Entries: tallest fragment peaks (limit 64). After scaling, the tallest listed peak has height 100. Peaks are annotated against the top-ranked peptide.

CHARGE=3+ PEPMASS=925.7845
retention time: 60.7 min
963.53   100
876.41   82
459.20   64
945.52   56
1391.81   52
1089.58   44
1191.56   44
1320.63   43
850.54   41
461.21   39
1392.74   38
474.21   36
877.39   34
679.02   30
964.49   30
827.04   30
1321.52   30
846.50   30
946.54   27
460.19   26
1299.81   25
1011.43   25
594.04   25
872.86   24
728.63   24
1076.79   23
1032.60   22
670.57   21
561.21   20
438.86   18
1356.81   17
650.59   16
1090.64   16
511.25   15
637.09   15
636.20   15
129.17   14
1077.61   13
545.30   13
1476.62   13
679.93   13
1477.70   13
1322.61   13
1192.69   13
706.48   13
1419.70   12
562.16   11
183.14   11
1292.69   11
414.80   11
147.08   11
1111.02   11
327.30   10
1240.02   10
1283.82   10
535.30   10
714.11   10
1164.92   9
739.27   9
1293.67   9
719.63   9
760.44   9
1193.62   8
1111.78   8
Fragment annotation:
y1 +K 147.08
y4 +PDD 474.21
y5 +S 561.21
y8 +PSM 876.41
y8++ 438.86
y9 +S 963.53
y11 +DI 1191.56
y12 +E 1320.63
y13 +V 1419.70
y14 +G 1476.62
y17++ +GPL 872.86
b8 846.50
b9 +V 945.52
b10 +S 1032.60
b11 +G 1089.58
b11++ 545.30
b12++ +P 594.04
b13 +L 1299.81
b13++ 650.59
b14 +G 1356.81
b14++ 679.02
b15++ +V 728.63
b17++ +ED 850.54
y1-H2O 129.17
b15-H2O++ 719.63
y8 13C 877.39
b9 13C 946.54
y9 13C 964.49
b11 13C 1090.64
y11 13C 1192.69
y12 13C 1321.52
y14 13C 1477.70
Best candidate: TTGTRETVVSGPLGVEDISPSMSPDDK
Probability correct: 99%
Mods: none; Monoisotopic mass: 2774.3280 Da; Mass error: +1.3 ppm; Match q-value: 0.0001

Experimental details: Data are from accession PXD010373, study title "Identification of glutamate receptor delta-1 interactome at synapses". This one is from Mus musculus. Sample details: strain: Swiss; material: brain synaptic membrane fraction; time: postnatal day 15; extract: immunoprecipitation, on-bead tryptic digest. Protease for the digest: trypsin. Spectra were acquired by HCD fragmentation; the instrument was Orbitrap Fusion Lumos. Fragment tolerance: 0.5 m/z.